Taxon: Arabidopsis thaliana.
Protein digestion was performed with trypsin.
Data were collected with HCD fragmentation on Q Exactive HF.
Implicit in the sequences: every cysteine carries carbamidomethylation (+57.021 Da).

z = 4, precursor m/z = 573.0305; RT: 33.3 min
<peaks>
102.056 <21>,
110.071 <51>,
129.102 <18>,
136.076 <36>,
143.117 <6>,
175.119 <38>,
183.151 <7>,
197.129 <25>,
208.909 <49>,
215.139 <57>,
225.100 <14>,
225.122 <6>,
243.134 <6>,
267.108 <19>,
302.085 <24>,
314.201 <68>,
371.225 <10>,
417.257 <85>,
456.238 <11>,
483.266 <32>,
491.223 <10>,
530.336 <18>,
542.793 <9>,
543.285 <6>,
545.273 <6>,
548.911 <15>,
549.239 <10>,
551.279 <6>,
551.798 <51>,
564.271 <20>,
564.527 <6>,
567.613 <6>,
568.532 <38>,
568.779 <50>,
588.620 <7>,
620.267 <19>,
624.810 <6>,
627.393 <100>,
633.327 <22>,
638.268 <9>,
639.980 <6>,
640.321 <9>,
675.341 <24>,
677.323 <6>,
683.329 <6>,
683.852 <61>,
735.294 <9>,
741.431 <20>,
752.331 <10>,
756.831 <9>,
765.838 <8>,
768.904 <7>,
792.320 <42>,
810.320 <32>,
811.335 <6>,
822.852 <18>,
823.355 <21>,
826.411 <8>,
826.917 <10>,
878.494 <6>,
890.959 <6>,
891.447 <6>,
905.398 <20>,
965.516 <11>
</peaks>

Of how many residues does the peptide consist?
It contains 19 residues.

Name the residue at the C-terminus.
Arginine, symbol R.

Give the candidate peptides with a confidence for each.
EIEHEN[Deamidated]GITYHSHNPINKR (0.98)

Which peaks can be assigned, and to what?
175.119,y1 +R
417.257,y3 +NK
530.336,y4 +I
627.393,y5 +P
314.201,y5²⁺
741.431,y6 +N
371.225,y6²⁺
878.494,y7 +H
965.516,y8 +S
483.266,y8²⁺
551.798,y9²⁺ +H
633.327,y10²⁺ +Y
683.852,y11²⁺ +T
456.238,y11³⁺
768.904,y13²⁺ +GI
826.411,y14²⁺ +N[Deamidated]
551.279,y14³⁺
639.980,y16³⁺ +HE
243.134,b2 +EI
638.268,b5 +EHE
810.320,b7 +N[Deamidated]G
542.793,y9-H2O²⁺
543.285,y9-NH3²⁺
624.810,y10-NH3²⁺
675.341,y11-NH3²⁺
225.122,b2-H2O
491.223,b4-H2O
620.267,b5-H2O
735.294,b6-H2O
792.320,b7-H2O
905.398,b8-H2O
765.838,b13-H2O²⁺
822.852,b14-H2O²⁺
823.355,b14-NH3²⁺
102.056,a1
215.139,a2
568.532,precursor-H2O⁴⁺
568.779,precursor-NH3⁴⁺
225.100,internal HS
267.108,internal EH
110.071,imm. H
136.076,imm. Y
826.917,y14²⁺ M+1

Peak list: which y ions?
y1, y3, y4, y5, y6, y7, y8, y9, y10, y11, y13, y14 and y16.

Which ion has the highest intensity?
For m/z 627.393, the assignment is y5: the last 5 residues (PINKR), charge 1+.

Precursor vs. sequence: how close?
-0.2 ppm, based on a calculated m/z of 573.0306.

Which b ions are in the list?
b2, b5 and b7.